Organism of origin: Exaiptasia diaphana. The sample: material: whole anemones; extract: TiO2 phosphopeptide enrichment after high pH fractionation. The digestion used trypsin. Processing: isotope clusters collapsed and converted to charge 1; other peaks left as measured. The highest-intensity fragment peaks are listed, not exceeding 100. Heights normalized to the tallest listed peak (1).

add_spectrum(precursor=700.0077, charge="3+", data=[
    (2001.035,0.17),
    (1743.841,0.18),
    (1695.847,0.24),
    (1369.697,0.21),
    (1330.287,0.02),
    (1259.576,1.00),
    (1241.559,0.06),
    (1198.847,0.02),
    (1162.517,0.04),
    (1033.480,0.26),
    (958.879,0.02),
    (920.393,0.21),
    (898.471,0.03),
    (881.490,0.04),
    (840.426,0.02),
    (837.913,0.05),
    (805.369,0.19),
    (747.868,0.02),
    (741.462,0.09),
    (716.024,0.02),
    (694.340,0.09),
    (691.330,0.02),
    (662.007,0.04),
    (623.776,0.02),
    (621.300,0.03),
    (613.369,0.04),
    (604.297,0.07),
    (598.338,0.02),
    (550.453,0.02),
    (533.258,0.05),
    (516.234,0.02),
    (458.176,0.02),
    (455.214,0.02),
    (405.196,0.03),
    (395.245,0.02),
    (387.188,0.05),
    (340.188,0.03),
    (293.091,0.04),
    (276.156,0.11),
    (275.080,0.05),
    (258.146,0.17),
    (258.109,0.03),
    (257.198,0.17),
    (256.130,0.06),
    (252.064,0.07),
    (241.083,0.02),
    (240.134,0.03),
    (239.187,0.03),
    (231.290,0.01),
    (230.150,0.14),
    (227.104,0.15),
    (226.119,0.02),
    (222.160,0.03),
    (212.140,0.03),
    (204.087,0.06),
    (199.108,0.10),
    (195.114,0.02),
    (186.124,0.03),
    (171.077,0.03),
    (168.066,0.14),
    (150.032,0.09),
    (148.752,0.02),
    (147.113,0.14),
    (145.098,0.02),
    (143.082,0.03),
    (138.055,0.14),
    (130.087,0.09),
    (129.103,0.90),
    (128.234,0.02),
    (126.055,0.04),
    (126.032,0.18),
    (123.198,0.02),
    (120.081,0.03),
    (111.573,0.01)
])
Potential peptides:
1. KKS[+79.9663]SVTKPELDNSAQEEK, probable, 85%
2. KKSS[+79.9663]VTKPELDNSAQEEK, outside chance, 10%
Elemental formula: C84H145N24O36P
Explained intensity: 70%
Cleavages seen: 14 of 17
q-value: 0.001
Source protein: Uncharacterized protein (A0A913X1Z4)
Location: 162-179
Organism: Exaiptasia diaphana
Order taken from the database: S4-T6
Fragment ions under the best match:
* 129.10 = b2 2+
* 130.09 = y1-NH3
* 147.11 = y1
* 199.11 = int(PE-CO)
* 204.09 = b3-NH3 2+
* 212.14 = int(TK-H2O)
* 227.10 = int(PE)
* 230.15 = int(TK)
* 239.19 = b2-H2O
* 257.20 = b2
* 258.11 = int(QE)
* 258.15 = y2-H2O
* 276.16 = y2
* 340.19 = int(PEL)
* 387.19 = y3-H2O
* 405.20 = y3
* 455.21 = int(PELD)
* 516.23 = y4-NH3
* 533.26 = y4
* 598.34 = b11-H3PO4 2+
* 604.30 = y5
* 613.37 = b6-H3PO4
* 691.33 = y6
* 694.34 = y12 2+
* 741.46 = b7-H3PO4
* 747.87 = b13 2+
* 805.37 = y7
* 837.91 = y15 2+
* 920.39 = y8
* 1033.48 = y9
* 1162.52 = y10
* 1241.56 = y11-H2O
* 1259.58 = y11
* 1743.84 = y16-H3PO4